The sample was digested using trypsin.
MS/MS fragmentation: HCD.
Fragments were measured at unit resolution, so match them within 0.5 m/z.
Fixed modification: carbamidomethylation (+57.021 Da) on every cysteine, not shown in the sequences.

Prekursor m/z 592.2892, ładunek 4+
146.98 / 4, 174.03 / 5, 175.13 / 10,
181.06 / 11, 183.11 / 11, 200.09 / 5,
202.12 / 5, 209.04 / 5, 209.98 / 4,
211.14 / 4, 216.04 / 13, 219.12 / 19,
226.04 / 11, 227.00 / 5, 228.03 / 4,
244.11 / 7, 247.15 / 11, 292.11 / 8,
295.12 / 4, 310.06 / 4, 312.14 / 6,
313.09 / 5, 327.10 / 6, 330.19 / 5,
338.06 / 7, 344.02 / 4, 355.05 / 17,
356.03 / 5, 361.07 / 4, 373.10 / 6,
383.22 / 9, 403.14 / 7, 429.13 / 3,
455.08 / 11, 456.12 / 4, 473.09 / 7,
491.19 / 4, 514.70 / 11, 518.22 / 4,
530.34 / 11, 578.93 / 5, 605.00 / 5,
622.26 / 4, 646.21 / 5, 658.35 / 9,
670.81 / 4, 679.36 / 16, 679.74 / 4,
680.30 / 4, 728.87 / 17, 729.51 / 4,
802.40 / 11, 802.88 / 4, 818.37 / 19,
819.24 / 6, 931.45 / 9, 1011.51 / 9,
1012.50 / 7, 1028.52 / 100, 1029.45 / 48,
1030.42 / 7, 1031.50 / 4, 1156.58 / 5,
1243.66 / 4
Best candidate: ENEYQVFVNSKPICQFAHR - 99%
Mods: only the fixed ones | Elemental formula: C105H156N30O31S | Calculated mass: 2365.1273 Da | Precursor mass error: +0.1 ppm | Matched intensity: 64% | Cleavages seen: 15 of 18 | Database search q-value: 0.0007 | Observed mass: 2365.128 Da | Peptide ends: one end was not made by the enzyme
Fragment annotation:
175.13	y1+
312.14	y2+
383.22	y3+
530.34	y4+
658.35	y5+
818.37	y6+
931.45	y7+
1028.52	y8+
514.70	y8++
1156.58	y9+
578.93	y9++
1243.66	y10+
622.26	y10++
679.36	y11++
728.87	y12++
802.40	y13++
244.11	b2+
373.10	b3+
295.12	y2-NH3+
1011.51	y8-NH3+
226.04	b2-H2O+
355.05	b3-H2O+
518.22	b4-H2O+
646.21	b5-H2O+
216.04	a2+
819.24	y6+ iso1
1012.50	y8-NH3+ iso1
1029.45	y8+ iso1